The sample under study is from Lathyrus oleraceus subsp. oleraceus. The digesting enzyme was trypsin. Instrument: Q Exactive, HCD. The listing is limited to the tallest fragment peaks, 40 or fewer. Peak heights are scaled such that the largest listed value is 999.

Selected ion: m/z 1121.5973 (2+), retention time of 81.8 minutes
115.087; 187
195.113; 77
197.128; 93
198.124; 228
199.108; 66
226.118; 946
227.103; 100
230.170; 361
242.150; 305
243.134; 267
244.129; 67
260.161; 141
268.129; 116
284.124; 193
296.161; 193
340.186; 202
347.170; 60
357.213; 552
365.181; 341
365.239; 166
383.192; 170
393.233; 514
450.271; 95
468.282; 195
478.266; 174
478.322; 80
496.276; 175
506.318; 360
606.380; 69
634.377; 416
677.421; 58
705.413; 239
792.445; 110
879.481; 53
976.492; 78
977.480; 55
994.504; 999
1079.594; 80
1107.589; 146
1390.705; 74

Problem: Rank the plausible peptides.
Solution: (tmt)-YLQASSDIPADPPTSLPQI (0.99)

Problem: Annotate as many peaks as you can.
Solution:
y2	260.161
y3	357.213
b1	393.233
b2	506.318
b3	634.377
b4	705.413
b5	792.445
b6	879.481
b7	994.504
b8	1107.589
b11	1390.705
y2-H2O	242.150
y2-NH3	243.134
y3-NH3	340.186
b7-H2O	976.492
b7-NH3	977.480
a1	365.239
a2	478.322
a3	606.380
a4	677.421
a8	1079.594
internal-PP	195.113
internal-PQ-CO	198.124
internal-PT	199.108
internal-PQ	226.118
internal-PAD	284.124
internal-PPT	296.161
internal-PPTS	383.192
internal-PPTSL	496.276
intact tag	230.170

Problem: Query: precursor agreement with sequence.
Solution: Using the theoretical m/z of 1121.5939, one obtains an error of +3.1 ppm.

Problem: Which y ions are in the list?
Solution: y2 and y3.

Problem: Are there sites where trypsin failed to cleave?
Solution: There are none.